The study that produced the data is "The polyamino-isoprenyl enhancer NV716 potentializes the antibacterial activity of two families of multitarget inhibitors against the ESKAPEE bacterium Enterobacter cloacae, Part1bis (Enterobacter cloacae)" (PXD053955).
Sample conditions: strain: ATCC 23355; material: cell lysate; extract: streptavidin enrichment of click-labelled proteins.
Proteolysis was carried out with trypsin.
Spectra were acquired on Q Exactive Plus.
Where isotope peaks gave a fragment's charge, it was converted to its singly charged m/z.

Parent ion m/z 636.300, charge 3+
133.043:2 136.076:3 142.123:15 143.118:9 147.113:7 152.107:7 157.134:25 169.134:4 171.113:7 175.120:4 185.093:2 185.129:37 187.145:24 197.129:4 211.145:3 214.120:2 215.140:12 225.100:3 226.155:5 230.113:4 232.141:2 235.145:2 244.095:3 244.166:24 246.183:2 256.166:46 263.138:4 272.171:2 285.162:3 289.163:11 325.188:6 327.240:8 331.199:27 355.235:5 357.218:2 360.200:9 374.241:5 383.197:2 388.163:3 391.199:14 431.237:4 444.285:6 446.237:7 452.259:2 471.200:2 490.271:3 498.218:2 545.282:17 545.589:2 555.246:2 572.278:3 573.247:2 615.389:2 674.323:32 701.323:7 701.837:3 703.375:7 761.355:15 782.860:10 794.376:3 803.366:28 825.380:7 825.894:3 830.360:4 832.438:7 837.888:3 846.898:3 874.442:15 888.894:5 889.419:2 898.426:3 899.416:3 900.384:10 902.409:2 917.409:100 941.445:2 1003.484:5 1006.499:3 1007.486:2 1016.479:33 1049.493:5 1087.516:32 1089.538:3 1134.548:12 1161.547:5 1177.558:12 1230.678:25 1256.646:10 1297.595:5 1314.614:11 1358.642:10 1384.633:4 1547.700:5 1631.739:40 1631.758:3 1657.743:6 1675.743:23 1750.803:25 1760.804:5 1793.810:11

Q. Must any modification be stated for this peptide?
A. Reportable modification: yes; carbamidomethylation on C10, carbamidomethylation on C12 and carbamylation on K13.

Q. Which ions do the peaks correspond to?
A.
147.113  y1 +K
244.166  y2 +P
331.199  y3 +S
444.285  y4 +I
615.389  y5 +K[+43.0058]
832.438  y7 +GC[+57.0215]
1049.493  y9 +GC[+57.0215]
1177.558  y11 +GA
1314.614  y12 +H
701.323  y13 2+ +S
782.860  y14 2+ +Y
846.898  y15 2+ +Q
1793.810  y16 +T
215.140  b2 +LT
1760.804  b16
226.155  y2-H2O
1297.595  y12-NH3
1384.633  y13-NH3
1547.700  y14-NH3
1675.743  y15-NH3
837.888  y15-H2O 2+
888.894  y16-NH3 2+
197.129  b2-H2O
325.188  b3-H2O
898.426  b9-NH3
187.145  a2
388.163  internal YSH
133.043  immonium C(cam)
136.076  immonium Y

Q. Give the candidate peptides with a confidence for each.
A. LTQYSHGAGC[+57.0215]GC[+57.0215]K[+43.0058]ISPK (probable, 90%)